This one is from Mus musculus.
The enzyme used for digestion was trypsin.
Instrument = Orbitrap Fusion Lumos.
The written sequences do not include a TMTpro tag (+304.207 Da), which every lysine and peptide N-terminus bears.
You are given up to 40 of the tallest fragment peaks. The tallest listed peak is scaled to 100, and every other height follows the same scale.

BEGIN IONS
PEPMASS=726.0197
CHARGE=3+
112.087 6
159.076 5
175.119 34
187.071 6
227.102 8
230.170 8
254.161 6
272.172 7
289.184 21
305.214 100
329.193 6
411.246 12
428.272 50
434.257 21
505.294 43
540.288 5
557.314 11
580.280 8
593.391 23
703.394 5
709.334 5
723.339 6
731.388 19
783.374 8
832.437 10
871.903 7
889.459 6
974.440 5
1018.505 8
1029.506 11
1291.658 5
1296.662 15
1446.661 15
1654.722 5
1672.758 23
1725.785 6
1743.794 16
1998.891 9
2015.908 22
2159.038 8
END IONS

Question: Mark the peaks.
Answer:
m/z 175.119: y1 +R
m/z 428.272: y3 +PR
m/z 557.314: y4 +E
m/z 1029.506: y8
m/z 723.339: y12 2+
m/z 871.903: y15 2+ +APE
m/z 434.257: b1 +E
m/z 505.294: b2 +A
m/z 731.388: b4 +PE
m/z 832.437: b5 +T
m/z 889.459: b6 +G
m/z 1018.505: b7 +E
m/z 411.246: y3-NH3
m/z 540.288: y4-NH3
m/z 783.374: y6-NH3
m/z 1654.722: y14-NH3
m/z 703.394: a4
m/z 159.076: internal TG
m/z 187.071: internal GE
m/z 227.102: internal PE
m/z 254.161: internal PR
m/z 112.087: imm. R-NH3
m/z 305.214: whole tag

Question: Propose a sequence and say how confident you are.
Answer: EAPETGEETQNEEPRR - 0.99

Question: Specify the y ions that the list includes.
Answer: y1, y3, y4, y8, y12 and y15.

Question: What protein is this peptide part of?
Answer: Ephexin-1 (Ngef, Q8CHT1), residues 40 to 55.